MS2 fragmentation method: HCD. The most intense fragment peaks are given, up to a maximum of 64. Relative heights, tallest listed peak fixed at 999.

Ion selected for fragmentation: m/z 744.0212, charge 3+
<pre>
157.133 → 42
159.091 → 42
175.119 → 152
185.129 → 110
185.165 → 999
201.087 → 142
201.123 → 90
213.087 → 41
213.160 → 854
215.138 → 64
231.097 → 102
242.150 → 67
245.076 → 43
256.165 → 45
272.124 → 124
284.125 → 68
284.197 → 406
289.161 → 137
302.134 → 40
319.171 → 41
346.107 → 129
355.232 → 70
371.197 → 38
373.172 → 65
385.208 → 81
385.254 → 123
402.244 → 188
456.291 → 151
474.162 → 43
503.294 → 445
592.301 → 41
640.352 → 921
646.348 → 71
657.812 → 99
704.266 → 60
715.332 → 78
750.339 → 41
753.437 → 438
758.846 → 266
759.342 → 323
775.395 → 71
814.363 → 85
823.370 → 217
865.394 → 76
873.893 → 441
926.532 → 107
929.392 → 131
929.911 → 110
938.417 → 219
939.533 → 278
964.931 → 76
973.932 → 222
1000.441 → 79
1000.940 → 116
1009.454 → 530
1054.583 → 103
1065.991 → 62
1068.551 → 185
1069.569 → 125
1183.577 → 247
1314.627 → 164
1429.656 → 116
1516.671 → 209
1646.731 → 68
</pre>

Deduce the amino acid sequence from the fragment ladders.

For precursor m/z 744.0212 and charge 3+: neutral mass 2229.042 Da.

Beginning at water plus a proton (19.018), read the y ions from the C-terminus:
y1 175.119: +156.101 = R
y2 289.161: +114.042 = N
y3 402.244: +113.083 = L/I
y4 503.294: +101.050 = T
y5 640.352: +137.058 = H
y6 753.437: +113.085 = L/I
y8 1068.551: +315.114 = tentatively E + W, order unknown
y9 1183.577: +115.026 = D
y10 1314.627: +131.050 = M
y11 1429.656: +115.029 = D
y12 1516.671: +87.015 = S
The whole peptide (MH+) lies 713.38 above the last y ion, matching a gap, left open

Beginning at a proton (1.007), read the b ions from the N-terminus:
b2 213.160: +212.153 = tentatively L/I + V, order unknown
b3 284.197: +71.037 = A
b4 355.232: +71.035 = A

Across the two ladders, b 355.232 to the complement of y 1516.671: 359.15 = a gap, left open

What the steps support is <212.153>AA<359.15>SDMD<315.114>LHTLNR; they leave the rest open. L is written for L/I.

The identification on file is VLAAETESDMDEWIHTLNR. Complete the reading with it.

VL weighs 212.152, for the gap of 212.153.
ETE weighs 359.133, for the gap of 359.15.
EW weighs 315.122, for the gap of 315.114.
The whole peptide comes to 2229.037 Da, against 2229.042 measured.

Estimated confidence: 0.99
Peak labels: internal LA-CO 157.133; imm(W) 159.091; y1 175.119; internal LA 185.129; a2 185.165; internal AE 201.087; internal ET-H2O 213.087; b2 213.160; internal TL 215.138; internal ET 231.097; internal DE 245.076; internal LAA 256.165; internal AAE 272.124; internal AET-H2O 284.125; b3 284.197; y2 289.161; internal AET 302.134; b4 355.232; internal AAET 373.172; internal LAAE 385.208; y3 402.244; y4 503.294; y9^2 592.301; y5 640.352; y10^2 657.812; y11^2 715.332; y12-NH3^2 750.339; y6 753.437; y12^2 758.846; y12^2 13C 759.342; y13-H2O^2 814.363; y13^2 823.370; y14^2 873.893; y15-NH3^2 929.911; y15^2 938.417; y16-H2O^2 964.931; y16^2 973.932; y17-H2O^2 1000.441; y17-NH3^2 1000.940; y17^2 1009.454; y18^2 1065.991; y8 1068.551; y9 1183.577; y10 1314.627; y11 1429.656; y12 1516.671